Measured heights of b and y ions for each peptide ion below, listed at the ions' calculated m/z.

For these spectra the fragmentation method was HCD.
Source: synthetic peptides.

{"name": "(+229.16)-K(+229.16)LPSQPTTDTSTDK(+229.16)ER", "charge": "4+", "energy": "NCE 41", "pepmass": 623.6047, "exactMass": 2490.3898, "peaks": [[175.119,580,"y1"],[294.218,690,"b1++"],[304.162,60,"y2"],[331.213,730,"y3++"],[350.760,590,"b2++"],[388.727,60,"y4++"],[399.286,70,"b3++"],[439.251,40,"y5++"],[442.802,510,"b4++"],[482.767,70,"y6++"],[506.831,920,"b5++"],[533.291,1000,"y7++"],[555.358,30,"b6++"],[587.428,410,"b1"],[590.804,70,"y8++"],[605.882,130,"b7++"],[641.328,160,"y9++"],[656.405,40,"b8++"],[661.419,190,"y3"],[691.852,170,"y10++"],[700.512,210,"b2"],[713.919,310,"b9++"],[740.378,560,"y11++"],[773.100,110,"b15+++"],[776.446,40,"y4"],[847.923,40,"y13++"],[877.494,50,"y5"],[884.597,90,"b4"],[896.450,130,"y14++"],[915.996,30,"b13++"],[952.992,30,"y15++"],[964.526,60,"y6"],[1012.656,110,"b5"],[1065.574,110,"y7"],[1180.601,60,"y8"],[1281.648,60,"y9"],[1382.696,40,"y10"],[1479.749,130,"y11"],[1791.892,10,"y14"]]}

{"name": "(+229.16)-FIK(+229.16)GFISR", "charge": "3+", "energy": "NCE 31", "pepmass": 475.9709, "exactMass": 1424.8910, "peaks": [[175.119,630,"y1"],[262.151,40,"y2"],[375.235,40,"y3"],[377.239,150,"b1"],[424.294,170,"b3++"],[452.805,280,"b4++"],[468.795,150,"y6++"],[490.323,80,"b2"],[522.303,20,"y4"],[525.337,360,"y7++"],[526.339,1000,"b5++"],[579.325,110,"y5"],[582.881,820,"b6++"],[626.397,900,"b7++"]]}

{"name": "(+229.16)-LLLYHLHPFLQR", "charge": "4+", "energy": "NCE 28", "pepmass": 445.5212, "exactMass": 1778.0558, "peaks": [[175.119,60,"y1"],[303.178,90,"y2"],[304.180,10,"y7+++"],[330.695,1000,"y5++"],[343.254,170,"b1"],[349.866,80,"y8+++"],[373.901,40,"b7+++"],[399.224,60,"y6++"],[404.221,70,"y9+++"],[406.252,10,"b8+++"],[416.262,520,"y3"],[435.276,380,"b5++"],[441.916,10,"y10+++"],[455.274,20,"b9+++"],[455.767,40,"y7++"],[456.338,470,"b2"],[491.818,160,"b6++"],[524.296,250,"y8++"],[560.347,320,"b7++"],[563.330,400,"y4"],[569.422,360,"b3"],[605.828,180,"y9++"],[660.383,280,"y5"],[662.370,50,"y10++"],[682.408,20,"b9++"],[718.912,10,"y11++"],[732.486,210,"b4"],[797.442,130,"y6"],[869.545,120,"b5"],[910.526,60,"y7"],[982.629,180,"b6"]]}

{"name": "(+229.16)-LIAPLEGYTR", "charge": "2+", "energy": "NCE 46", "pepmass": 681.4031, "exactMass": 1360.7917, "peaks": [[175.119,480,"y1"],[276.167,80,"y2"],[343.254,1000,"b1"],[439.230,30,"y3"],[456.338,600,"b2"],[496.251,440,"y4"],[527.375,770,"b3"],[624.428,50,"b4"],[625.294,60,"y5"],[737.512,110,"b5"],[738.378,40,"y6"],[835.431,160,"y7"],[866.555,40,"b6"],[906.468,130,"y8"],[923.576,40,"b7"],[1019.552,90,"y9"]]}

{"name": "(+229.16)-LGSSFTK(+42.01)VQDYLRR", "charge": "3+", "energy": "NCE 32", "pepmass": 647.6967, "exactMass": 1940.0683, "peaks": [[175.119,460,"y1"],[222.656,20,"y3++"],[304.187,1000,"y4++"],[331.220,30,"y2"],[343.254,120,"b1"],[361.701,60,"y5++"],[400.276,20,"b2"],[425.730,40,"y6++"],[444.304,30,"y3"],[475.264,50,"y7++"],[487.308,50,"b3"],[496.784,30,"b7++"],[574.340,130,"b4"],[607.367,90,"y4"],[721.408,130,"b5"],[722.394,140,"y5"],[799.918,50,"y13++"],[822.456,230,"b6"],[850.453,60,"y6"],[883.986,60,"b13++"],[992.561,110,"b7"],[1091.630,60,"b8"],[1334.715,70,"b10"]]}

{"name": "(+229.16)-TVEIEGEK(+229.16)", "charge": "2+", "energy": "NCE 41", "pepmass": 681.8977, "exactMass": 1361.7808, "peaks": [[331.218,690,"b1"],[376.276,450,"y1"],[430.286,320,"b2"],[505.318,120,"y2"],[559.329,1000,"b3"],[562.340,630,"y3"],[672.413,350,"b4"],[691.382,370,"y4"],[801.456,390,"b5"],[804.466,260,"y5"],[858.477,150,"b6"],[933.509,240,"y6"],[987.520,110,"b7"],[1032.578,170,"y7"]]}

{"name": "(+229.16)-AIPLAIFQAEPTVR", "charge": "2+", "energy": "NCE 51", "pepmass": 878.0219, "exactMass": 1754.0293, "peaks": [[175.119,230,"y1"],[274.187,40,"y2"],[301.207,1000,"b1"],[414.291,290,"b2"],[472.288,140,"y4"],[511.344,30,"b3"],[624.428,80,"b4"],[695.465,80,"b5"],[808.549,10,"b6"]]}

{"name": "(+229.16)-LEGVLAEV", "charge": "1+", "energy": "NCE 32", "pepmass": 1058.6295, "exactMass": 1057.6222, "peaks": [[343.254,280,"b1"],[472.297,470,"b2"],[529.318,510,"b3"],[628.387,1000,"b4"],[741.471,770,"b5"],[812.508,530,"b6"],[941.551,430,"b7"]]}

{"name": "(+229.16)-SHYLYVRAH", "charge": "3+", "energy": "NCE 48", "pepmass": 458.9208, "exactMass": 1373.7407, "peaks": [[156.077,1000,"y1"],[227.114,200,"y2"],[227.634,40,"b2++"],[317.202,840,"b1"],[383.215,50,"y3"],[454.261,840,"b2"],[482.283,110,"y4"],[617.324,70,"b3"],[645.347,180,"y5"],[758.431,90,"y6"]]}

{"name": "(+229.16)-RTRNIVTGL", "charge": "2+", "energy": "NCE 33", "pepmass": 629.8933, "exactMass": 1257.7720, "peaks": [[132.102,115,"y1"],[189.123,231,"y2"],[290.171,385,"y3"],[379.235,885,"b4++"],[386.271,539,"b1"],[435.777,500,"b5++"],[485.311,846,"b6++"],[535.835,577,"b7++"],[564.346,1000,"b8++"],[643.420,269,"b3"],[772.468,154,"y7"],[873.515,461,"y8"]]}

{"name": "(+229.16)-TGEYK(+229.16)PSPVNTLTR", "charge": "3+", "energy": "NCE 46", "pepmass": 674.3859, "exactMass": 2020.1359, "peaks": [[175.119,1000,"y1"],[276.167,180,"y2"],[331.218,320,"b1"],[388.239,240,"b2"],[389.251,150,"y3"],[490.298,200,"y4"],[517.282,950,"b3"],[519.305,900,"b5++"],[567.832,50,"b6++"],[604.341,130,"y5"],[611.348,440,"b7++"],[659.874,30,"b8++"],[671.406,20,"y10++"],[680.345,310,"b4"],[703.410,60,"y6"],[709.408,100,"b9++"],[752.938,30,"y11++"],[766.430,130,"b10++"],[800.462,210,"y7"],[817.459,20,"y12++"],[845.970,10,"y13++"],[873.496,10,"b12++"],[887.495,80,"y8"],[984.547,450,"y9"],[1037.603,40,"b5"]]}

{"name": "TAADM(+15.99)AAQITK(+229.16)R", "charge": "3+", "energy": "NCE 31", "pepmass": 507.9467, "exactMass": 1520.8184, "peaks": [[173.092,377,"b2"],[175.119,52,"y1"],[244.129,52,"b3"],[317.216,26,"y3++"],[359.156,13,"b4"],[373.758,13,"y4++"],[437.787,78,"y5++"],[473.306,208,"y6++"],[508.824,506,"y7++"],[582.342,364,"y8++"],[633.424,13,"y3"],[639.856,545,"y9++"],[675.374,1000,"y10++"],[710.893,117,"y11++"],[746.509,13,"y4"],[874.567,13,"y5"],[945.604,26,"y6"]]}

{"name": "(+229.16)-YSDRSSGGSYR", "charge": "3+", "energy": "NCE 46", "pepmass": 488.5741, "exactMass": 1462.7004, "peaks": [[175.119,1000,"y1"],[338.182,150,"y2"],[376.200,80,"b4++"],[393.234,530,"b1"],[425.214,100,"y3"],[435.215,220,"y8++"],[463.232,40,"b6++"],[480.266,360,"b2"],[482.236,270,"y4"],[491.743,90,"b7++"],[520.254,170,"b8++"],[536.244,130,"y10++"],[539.257,740,"y5"],[563.770,50,"b9++"],[595.292,930,"b3"],[626.289,590,"y6"],[713.321,750,"y7"]]}